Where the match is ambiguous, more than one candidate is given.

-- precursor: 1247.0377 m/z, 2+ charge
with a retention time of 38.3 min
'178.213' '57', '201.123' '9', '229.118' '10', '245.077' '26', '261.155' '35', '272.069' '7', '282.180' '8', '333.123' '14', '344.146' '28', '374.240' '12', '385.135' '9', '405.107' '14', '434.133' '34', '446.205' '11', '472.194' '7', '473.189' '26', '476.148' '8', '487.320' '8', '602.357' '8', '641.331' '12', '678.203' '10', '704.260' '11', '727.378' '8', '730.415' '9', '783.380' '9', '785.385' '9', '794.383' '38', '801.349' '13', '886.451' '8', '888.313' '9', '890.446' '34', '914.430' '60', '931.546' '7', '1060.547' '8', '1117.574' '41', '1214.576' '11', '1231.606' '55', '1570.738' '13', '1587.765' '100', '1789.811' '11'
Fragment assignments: y(14) 1587.77, y(11) 1231.61, y(10) 1117.57, y(14)²⁺ 794.38, y(2) 261.16, internal-C(+57.02)ASD 434.13, y(7) 890.45, b(3) 344.15, internal-DE 245.08, b(4) 473.19, internal-DEC(+57.02) 405.11, y(14)-NH3 1570.74, y(3) 374.24, b(6) 704.26, y(16) 1789.81, y(11)-NH3 1214.58, b(2) 229.12, b(8)-H2O 888.31, y(6) 730.42, a(2) 201.12, y(14)-H2O²⁺ 785.39, y(9) 1060.55, y(5) 602.36, y(4) 487.32, internal-DEC(+57.02)A 476.15, internal-DPC(+57.02)V 472.19
Possible identities:
  DIDEC(+57.02)ASDPC(+57.02)VNGGLC(+57.02)QDLLNK: 0.99
Modifications: carbamidomethylation on C5, carbamidomethylation on C10 and carbamidomethylation on C16; Chemical formula: C99H161N29O40S3; Error: -0.4 ppm; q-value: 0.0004; Order taken from the database: D1-I2, C5-A6, S7-D8, P9-V11, G14-L15, N21-K22

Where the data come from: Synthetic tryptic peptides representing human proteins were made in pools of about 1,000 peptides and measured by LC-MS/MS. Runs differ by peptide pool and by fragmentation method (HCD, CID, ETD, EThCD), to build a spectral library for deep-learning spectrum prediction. Run on Orbitrap Fusion ETD, fragmented with HCD. The peptides are synthetic standards.